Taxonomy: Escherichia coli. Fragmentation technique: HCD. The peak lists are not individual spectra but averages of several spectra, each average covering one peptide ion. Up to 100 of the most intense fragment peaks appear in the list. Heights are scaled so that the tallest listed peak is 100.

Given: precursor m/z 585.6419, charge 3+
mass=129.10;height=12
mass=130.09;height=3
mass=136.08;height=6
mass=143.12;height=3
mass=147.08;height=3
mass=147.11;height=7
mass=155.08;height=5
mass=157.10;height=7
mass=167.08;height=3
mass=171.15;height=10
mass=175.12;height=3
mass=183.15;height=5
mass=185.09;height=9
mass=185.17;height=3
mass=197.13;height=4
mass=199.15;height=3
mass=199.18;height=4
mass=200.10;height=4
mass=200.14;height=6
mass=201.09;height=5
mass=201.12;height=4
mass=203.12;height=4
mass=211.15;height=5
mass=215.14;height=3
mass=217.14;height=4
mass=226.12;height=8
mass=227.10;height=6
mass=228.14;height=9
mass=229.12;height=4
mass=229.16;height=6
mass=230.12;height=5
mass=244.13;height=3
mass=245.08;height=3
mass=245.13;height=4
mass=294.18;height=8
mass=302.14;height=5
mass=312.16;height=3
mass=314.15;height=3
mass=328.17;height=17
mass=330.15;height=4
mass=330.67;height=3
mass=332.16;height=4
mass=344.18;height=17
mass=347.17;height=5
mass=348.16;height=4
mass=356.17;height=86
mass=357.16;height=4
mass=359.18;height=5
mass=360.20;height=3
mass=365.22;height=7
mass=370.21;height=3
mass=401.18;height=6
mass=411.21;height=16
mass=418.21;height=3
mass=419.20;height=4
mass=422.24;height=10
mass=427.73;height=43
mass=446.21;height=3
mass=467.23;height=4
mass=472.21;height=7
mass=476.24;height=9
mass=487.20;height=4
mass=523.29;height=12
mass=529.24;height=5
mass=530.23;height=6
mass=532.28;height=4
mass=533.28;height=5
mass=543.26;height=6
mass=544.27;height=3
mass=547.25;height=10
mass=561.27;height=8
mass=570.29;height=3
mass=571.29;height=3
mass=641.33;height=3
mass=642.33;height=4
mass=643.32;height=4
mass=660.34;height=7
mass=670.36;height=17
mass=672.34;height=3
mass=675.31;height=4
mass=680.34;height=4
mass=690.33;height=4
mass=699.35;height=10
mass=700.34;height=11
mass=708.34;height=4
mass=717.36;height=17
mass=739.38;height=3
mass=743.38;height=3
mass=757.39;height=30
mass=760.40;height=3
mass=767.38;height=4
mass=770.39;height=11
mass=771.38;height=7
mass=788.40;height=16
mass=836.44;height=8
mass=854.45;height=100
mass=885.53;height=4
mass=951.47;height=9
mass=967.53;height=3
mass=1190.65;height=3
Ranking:
1) QAFAELGALPSFTGAFK, 0.99
Mods: none; Theoretical neutral mass: 1753.9039 Da; Bonds covered: 15 of 16; Order not fixed by the main ion series: Q1-A2
What each peak is:
| m/z | ion |
|---|---|
| 147.11 | y1 |
| 294.18 | y2 |
| 365.22 | y3 |
| 422.24 | y4 |
| 523.29 | y5 |
| 670.36 | y6 |
| 757.39 | y7 |
| 854.45 | y8 |
| 427.73 | y8 2+ |
| 967.53 | y9 |
| 200.10 | b2 |
| 347.17 | b3 |
| 418.21 | b4 |
| 547.25 | b5 |
| 660.34 | b6 |
| 717.36 | b7 |
| 788.40 | b8 |
| 129.10 | y1-H2O |
| 130.09 | y1-NH3 |
| 739.38 | y7-H2O |
| 836.44 | y8-H2O |
| 330.15 | b3-NH3 |
| 401.18 | b4-NH3 |
| 529.24 | b5-H2O |
| 530.23 | b5-NH3 |
| 642.33 | b6-H2O |
| 699.35 | b7-H2O |
| 700.34 | b7-NH3 |
| 770.39 | b8-H2O |
| 760.40 | a8 |
| 157.10 | internal PS-CO |
| 167.08 | internal PS-H2O |
| 183.15 | internal LP-CO |
| 185.09 | internal PS |
| 201.09 | internal AE |
| 211.15 | internal LP |
| 230.12 | internal TGA |
| 314.15 | internal PSF-H2O |
| 332.16 | internal PSF |
| 348.16 | internal FAE |
| 419.20 | internal AFAE |
| 561.27 | internal PSFTGA |
| 771.38 | b8-H2O isotope |